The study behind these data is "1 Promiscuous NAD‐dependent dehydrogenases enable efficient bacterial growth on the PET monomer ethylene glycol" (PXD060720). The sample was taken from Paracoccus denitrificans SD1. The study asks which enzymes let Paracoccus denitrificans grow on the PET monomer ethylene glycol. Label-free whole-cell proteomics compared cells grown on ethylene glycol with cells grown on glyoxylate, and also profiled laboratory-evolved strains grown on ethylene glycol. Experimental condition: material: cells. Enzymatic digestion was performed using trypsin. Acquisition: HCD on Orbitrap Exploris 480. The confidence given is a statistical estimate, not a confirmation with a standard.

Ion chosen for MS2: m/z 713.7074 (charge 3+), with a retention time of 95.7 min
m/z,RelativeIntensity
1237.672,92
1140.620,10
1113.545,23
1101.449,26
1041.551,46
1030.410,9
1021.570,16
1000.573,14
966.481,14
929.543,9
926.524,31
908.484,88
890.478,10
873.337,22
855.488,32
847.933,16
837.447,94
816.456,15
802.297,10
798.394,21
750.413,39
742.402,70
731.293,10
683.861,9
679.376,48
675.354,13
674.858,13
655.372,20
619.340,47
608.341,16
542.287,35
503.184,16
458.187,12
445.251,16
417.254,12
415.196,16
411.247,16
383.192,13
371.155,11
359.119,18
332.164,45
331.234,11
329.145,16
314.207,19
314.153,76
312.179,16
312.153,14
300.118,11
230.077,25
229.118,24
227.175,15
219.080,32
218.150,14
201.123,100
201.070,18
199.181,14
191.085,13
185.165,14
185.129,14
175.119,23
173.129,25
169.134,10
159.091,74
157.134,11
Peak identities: int. AL-CO = 157.13; int. SI-CO = 173.13; y1 = 175.12; int. AL = 185.13; a2 = 191.09; int. IL-CO = 199.18; b2-H2O = 201.07; int. SI = 201.12; b2 = 219.08; int. IL = 227.18; int. ND = 230.08; int. PVD = 312.15; y2 = 312.18; b3-H2O = 314.15; int. SIL = 314.21; int. VND = 329.15; b3 = 332.16; int. NDE = 359.12; int. PVDA = 383.19; y3 = 411.25; a4 = 417.25; b4 = 445.25; int. VNDE = 458.19; y4 = 542.29; y11(2+) = 619.34; y5 = 655.37; y12-H2O(2+) = 674.86; y12-NH3(2+) = 675.35; y12(2+) = 683.86; y6 = 742.40; y14(2+) = 798.39; y15(2+) = 847.93; y7 = 855.49; y8 = 926.52; y9 = 1041.55; y10 = 1140.62; y11 = 1237.67
ID: MSILVNDEPVDALSIMVHR
Probability: 0.90
Chemical formula: C92H155N25O29S2; Matched intensity: 60%; Bond coverage: 16 of 18; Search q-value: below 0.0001; Protein match: Elongation factor 4 (lepA, A1BAD7); Residues: 501-519; Neutral mass: 2138.100 Da